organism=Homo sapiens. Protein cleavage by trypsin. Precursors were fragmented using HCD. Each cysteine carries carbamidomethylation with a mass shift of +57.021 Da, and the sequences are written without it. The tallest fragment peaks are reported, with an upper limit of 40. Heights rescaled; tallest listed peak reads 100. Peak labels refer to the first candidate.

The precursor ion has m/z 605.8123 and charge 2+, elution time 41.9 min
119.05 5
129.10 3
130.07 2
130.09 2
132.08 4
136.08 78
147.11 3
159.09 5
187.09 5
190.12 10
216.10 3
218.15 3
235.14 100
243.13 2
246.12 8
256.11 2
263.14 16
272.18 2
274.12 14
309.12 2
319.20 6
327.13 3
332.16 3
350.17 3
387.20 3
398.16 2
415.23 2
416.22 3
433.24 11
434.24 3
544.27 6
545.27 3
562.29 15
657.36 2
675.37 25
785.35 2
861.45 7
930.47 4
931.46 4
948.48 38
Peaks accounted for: y1-H2O = 129.10; y1-NH3 = 130.09; imm(Y) = 136.08; y1 = 147.11; imm(W) = 159.09; internal-NT = 216.10; y2 = 218.15; a2 = 235.14; internal-IE = 243.13; internal-SW-CO = 246.12; internal-SW-H2O = 256.11; b2 = 263.14; internal-SW = 274.12; y3 = 319.20; b3-H2O = 332.16; b3 = 350.17; internal-SWI = 387.20; y4-H2O = 415.23; y4-NH3 = 416.22; y4 = 433.24; y5-H2O = 544.27; y5 = 562.29; y6-H2O = 657.36; y6 = 675.37; y7 = 861.45; y8-H2O = 930.47; y8-NH3 = 931.46; y8 = 948.48
Top hit: YVSWIENTAK
Probability: 0.99
Mods: none
Formula: C56H83N13O17
Theoretical neutral mass: 1209.6030 Da
Error: +5.8 ppm
Share of listed intensity explained: 90%
Taxon: Homo sapiens
Precursor neutral mass: 1209.610 Da